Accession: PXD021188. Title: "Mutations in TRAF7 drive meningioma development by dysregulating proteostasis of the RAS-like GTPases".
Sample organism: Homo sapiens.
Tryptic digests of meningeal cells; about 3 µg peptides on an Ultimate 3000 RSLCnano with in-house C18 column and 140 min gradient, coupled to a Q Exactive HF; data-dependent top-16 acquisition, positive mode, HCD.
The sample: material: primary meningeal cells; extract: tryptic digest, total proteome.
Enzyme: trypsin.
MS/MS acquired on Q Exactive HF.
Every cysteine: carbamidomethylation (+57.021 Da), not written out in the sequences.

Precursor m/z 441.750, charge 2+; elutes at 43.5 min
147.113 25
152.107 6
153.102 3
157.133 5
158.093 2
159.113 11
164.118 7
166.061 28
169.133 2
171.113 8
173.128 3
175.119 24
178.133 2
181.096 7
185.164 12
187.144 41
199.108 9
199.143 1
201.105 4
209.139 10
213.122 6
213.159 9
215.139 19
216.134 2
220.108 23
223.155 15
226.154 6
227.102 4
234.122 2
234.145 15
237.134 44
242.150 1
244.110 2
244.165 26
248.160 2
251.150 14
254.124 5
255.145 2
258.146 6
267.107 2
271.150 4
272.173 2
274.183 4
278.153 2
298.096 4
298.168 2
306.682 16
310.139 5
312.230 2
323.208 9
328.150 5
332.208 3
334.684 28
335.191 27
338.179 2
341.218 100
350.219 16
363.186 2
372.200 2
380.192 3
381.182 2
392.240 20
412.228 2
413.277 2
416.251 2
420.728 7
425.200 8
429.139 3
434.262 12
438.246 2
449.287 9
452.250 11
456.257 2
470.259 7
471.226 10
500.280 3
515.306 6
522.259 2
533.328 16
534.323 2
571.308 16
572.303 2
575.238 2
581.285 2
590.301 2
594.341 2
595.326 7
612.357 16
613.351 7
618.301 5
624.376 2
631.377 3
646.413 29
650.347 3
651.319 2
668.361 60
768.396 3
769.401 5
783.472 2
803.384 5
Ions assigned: 147.113 (y1+); 244.165 (y2+); 341.218 (y3+); 470.259 (y4+); 571.308 (y5+); 668.361 (y6+); 334.684 (y6++); 769.401 (y7+); 215.139 (b2+); 226.154 (y2-H2O+); 323.208 (y3-H2O+); 452.250 (y4-H2O+); 650.347 (y6-H2O+); 187.144 (a2+); 310.139 (int PTE-H2O); 328.150 (int PTE); 425.200 (int PTEP); 522.259 (int PTEPP)
Candidate: ITPTEPPK
Chance of being right: 99%
Other possibilities: none found
PTMs: none
Formula: C40H67N9O13
Theoretical neutral mass: 881.4858 Da
Share of listed intensity explained: 40%
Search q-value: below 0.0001
Protein: Intersectin-1 (ITSN1, Q15811)
Species: Homo sapiens